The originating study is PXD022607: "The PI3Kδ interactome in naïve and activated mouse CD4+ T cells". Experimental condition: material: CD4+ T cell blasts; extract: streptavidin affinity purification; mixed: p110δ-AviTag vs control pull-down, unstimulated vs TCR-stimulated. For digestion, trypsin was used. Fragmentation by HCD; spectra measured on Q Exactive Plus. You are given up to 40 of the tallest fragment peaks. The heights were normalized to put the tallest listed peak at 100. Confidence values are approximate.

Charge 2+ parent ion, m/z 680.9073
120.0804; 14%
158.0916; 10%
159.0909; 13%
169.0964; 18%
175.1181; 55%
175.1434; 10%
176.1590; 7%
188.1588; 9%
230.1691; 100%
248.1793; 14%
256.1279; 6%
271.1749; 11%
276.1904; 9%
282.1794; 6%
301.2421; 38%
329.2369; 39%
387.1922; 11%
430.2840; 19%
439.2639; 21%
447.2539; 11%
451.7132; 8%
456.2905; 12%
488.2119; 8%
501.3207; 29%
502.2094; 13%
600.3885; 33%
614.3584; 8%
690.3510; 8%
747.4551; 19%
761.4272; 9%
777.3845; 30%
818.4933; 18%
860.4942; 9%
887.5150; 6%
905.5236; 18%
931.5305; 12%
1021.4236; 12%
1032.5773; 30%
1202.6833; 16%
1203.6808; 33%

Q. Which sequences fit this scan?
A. (tmt)-VTAVFASPALR - 99%

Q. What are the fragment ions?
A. 120.0804 (imm. F) | 158.0916 (y1-NH3) | 169.0964 (int. PA) | 175.1181 (y1) | 230.1691 (tag ion) | 256.1279 (int. ASP) | 271.1749 (y2-NH3) | 282.1794 (int. PAL) | 301.2421 (a1) | 329.2369 (b1) | 430.2840 (b2) | 439.2639 (y4-NH3) | 456.2905 (y4) | 501.3207 (b3) | 600.3885 (b4) | 614.3584 (y6) | 747.4551 (b5) | 761.4272 (y7) | 818.4933 (b6) | 860.4942 (y8) | 887.5150 (b7-H2O) | 905.5236 (b7) | 931.5305 (y9) | 1032.5773 (y10)

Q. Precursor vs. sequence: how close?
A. The theoretical m/z is 680.9111, which gives an error of -5.6 ppm.

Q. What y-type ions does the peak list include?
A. y1, y4, y6, y7, y8, y9 and y10.

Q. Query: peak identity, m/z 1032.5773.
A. mz=1032.5773; ion=y10; description=the last 10 residues (TAVFASPALR), charge 1+